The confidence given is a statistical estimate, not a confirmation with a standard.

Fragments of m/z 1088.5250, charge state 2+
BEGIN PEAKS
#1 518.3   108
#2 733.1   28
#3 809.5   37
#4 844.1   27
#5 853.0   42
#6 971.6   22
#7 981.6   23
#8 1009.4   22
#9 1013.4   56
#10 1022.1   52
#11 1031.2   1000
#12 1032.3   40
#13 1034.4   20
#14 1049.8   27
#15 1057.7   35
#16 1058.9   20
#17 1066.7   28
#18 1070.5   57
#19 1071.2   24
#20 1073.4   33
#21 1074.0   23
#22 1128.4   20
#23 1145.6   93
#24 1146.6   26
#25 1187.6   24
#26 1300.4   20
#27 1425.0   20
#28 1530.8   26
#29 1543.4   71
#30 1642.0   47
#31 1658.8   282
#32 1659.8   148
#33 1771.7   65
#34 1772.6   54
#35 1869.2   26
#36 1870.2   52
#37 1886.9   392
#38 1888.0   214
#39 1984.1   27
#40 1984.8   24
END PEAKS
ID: DVTGVSPTTMRPPFGDIDDR
Certainty: 90%
Other candidates: n/a
Error: +4.0 ppm | Backbone bonds with an ion: 8 of 19 | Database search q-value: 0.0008 | Protein: chitin deacetylase (M408DRAFT_16846, A0A0C3B5V2) | Species: Serendipita vermifera | Observed mass: 2175.035 Da | Order taken from the database: D1-V2, T3-V5, P7-M10, P12-D16, D19-R20
Peak labels:
ion	m/z
y19++ or y9	1031.2
b18	1886.9
b16	1658.8
b18 isotope	1888.0
b16 isotope	1659.8
y4	518.3
b11	1145.6
b17	1771.7
y9-H2O	1013.4
b17 isotope	1772.6
y19-H2O++	1022.1
b16-NH3	1642.0
y15++	853.0
y14++	809.5
y15-H2O++	844.1
b11 isotope	1146.6
y10	1187.6
b19-NH3	1984.8
y18++	981.6
b10-H2O	971.6
b11-NH3	1128.4

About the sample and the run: The sample was taken from Serendipita vermifera MAFF 305830. Sample details: method: 2D LC-MS/MS, LTQ Orbitrap. Proteolysis was carried out with trypsin. Fragment masses are of low resolution, good to about 0.5 m/z.